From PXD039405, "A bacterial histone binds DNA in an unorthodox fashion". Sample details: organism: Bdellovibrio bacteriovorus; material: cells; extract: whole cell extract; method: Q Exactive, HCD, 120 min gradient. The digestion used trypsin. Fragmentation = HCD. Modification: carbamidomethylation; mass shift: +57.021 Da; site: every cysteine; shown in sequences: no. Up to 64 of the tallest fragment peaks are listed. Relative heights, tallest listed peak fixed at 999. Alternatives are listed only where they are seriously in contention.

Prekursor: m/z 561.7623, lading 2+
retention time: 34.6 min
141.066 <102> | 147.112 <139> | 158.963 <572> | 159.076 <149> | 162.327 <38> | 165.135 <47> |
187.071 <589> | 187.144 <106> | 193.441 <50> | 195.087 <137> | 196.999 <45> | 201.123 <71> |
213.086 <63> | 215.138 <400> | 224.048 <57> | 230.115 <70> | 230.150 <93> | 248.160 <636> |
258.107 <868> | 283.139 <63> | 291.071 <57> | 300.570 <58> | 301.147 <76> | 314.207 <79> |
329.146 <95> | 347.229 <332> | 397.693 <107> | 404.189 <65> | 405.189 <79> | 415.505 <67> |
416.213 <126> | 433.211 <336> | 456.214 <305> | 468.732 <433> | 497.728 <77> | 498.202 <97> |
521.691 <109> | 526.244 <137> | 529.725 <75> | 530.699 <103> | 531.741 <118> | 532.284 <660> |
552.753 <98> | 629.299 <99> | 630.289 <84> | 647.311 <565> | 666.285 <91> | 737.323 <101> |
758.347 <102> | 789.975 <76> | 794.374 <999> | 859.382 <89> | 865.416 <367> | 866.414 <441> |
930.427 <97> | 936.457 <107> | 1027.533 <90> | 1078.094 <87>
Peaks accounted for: 147.112 [y1 +K], 532.284 [y4 +NRD], 647.311 [y5 +D], 794.374 [y6 +F], 397.693 [y6²⁺], 865.416 [y7 +A], 433.211 [y7²⁺], 936.457 [y8 +A], 468.732 [y8²⁺], 526.244 [y9²⁺ +D], 187.071 [b2 +AD], 258.107 [b3 +A], 329.146 [b4 +A], 629.299 [y5-H2O], 630.289 [y5-NH3], 159.076 [a2], 230.115 [a3], 552.753 [parent-H2O²⁺]
Proposed peptide: ADAAFDNRDK (high)
Modifications: none
Chemical formula: C46H71N15O18
Share of listed intensity explained: 52%
Species: Escherichia coli
Neutral mass: 1121.510 Da
Residues the ladder does not order: N7-D9